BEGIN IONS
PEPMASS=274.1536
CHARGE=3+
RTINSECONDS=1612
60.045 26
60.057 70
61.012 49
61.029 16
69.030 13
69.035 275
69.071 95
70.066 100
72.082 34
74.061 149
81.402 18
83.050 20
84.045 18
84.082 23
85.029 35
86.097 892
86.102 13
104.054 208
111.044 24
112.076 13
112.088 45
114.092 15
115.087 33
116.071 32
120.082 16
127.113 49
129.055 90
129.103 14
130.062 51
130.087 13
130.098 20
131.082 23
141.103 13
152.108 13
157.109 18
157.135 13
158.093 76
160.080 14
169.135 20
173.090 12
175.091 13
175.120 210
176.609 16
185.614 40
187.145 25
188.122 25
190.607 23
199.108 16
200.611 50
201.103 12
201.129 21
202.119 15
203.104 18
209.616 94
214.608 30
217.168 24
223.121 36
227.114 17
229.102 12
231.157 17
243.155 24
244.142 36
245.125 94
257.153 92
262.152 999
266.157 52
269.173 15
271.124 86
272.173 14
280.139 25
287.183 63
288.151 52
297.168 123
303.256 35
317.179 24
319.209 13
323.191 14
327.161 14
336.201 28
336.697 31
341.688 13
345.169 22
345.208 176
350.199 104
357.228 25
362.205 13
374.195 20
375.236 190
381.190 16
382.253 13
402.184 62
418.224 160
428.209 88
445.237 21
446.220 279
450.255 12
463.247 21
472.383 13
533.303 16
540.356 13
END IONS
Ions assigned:
175.120  y1
262.152  y2
375.236  y3
188.122  y3^2+
533.303  y5
345.208  y6^2+
288.151  b2
345.169  b3
173.090  b3^2+
446.220  b4
157.109  y1-H2O
158.093  y1-NH3
244.142  y2-H2O
245.125  y2-NH3
357.228  y3-H2O
336.201  y6-H2O^2+
336.697  y6-NH3^2+
271.124  b2-NH3
327.161  b3-H2O
428.209  b4-H2O
214.608  b4-H2O^2+
317.179  a3
418.224  a4
60.045  imm S
74.061  imm T
86.097  imm L/I
104.054  imm M
112.088  imm R-NH3
What it could be: {"MRGTISR": "99%"}
Modified residues: none | Formula: C32H61N13O10S | Calculated monoisotopic mass: 819.4385 Da | Precursor error: +0.6 ppm | Explained intensity: 62% | Backbone bonds with an ion: 6 of 6 | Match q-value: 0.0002 | Neutral mass: 819.439 Da

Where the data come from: Species: Homo sapiens. Sample details: strain: U2OS; material: cells (histone gel bands from total extract). Protease for the digest: trypsin. MS instrument: Q Exactive HF | fragmentation: HCD.